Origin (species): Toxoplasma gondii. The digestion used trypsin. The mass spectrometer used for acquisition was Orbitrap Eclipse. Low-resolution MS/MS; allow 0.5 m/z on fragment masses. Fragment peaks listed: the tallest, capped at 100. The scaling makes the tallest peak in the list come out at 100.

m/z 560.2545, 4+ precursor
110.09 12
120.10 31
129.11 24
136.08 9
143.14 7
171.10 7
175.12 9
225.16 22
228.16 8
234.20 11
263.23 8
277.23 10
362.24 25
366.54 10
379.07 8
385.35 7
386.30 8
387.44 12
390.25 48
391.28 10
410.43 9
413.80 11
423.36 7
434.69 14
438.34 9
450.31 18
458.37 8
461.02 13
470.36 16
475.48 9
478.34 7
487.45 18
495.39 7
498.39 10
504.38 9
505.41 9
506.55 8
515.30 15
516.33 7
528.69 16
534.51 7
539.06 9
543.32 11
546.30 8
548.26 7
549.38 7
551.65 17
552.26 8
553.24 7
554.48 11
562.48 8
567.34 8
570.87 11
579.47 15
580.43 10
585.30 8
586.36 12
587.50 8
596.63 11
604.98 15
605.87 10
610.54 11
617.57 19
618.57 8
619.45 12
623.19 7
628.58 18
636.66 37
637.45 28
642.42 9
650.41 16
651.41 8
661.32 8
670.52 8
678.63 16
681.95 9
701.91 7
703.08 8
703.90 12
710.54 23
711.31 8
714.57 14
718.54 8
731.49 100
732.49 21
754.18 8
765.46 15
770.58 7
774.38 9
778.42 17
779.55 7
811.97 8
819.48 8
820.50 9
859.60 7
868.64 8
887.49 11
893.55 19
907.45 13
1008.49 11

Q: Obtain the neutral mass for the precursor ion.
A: 2236.989 Da, which is the difference m/z − 1.00728 multiplied by 4.

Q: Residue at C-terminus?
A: Arginine [R].

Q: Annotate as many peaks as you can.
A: 175.12 (y1 +R), 450.31 (y4 +AM[Oxidation]G), 579.47 (y5 +E), 650.41 (y6 +A), 778.42 (y7 +Q), 458.37 (y8(2+) +H), 515.30 (y9(2+) +N), 636.66 (y11(2+) +NE), 710.54 (y12(2+) +F), 754.18 (y13(2+) +S), 470.36 (b4), 819.48 (b7 +M[Oxidation]DS), 410.43 (b7(2+)), 362.24 (y3-17), 110.09 (Imm-H), 120.10 (Imm-F), 651.41 (y6 13C), 779.55 (y7 13C)

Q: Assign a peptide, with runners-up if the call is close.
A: LKDLM[Oxidation]DSFNENHQAEAM[Oxidation]GR, near certain, 99%

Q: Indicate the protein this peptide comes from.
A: Vesicle-associated membrane protein, putative (TGME49_230430, A0A125YLL7), residues 111 to 129.

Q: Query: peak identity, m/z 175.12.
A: The peak at m/z 175.12 belongs to y1, i.e. the last residue (R), charge 1+.

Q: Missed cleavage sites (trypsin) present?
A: The peptide has 1, after K2.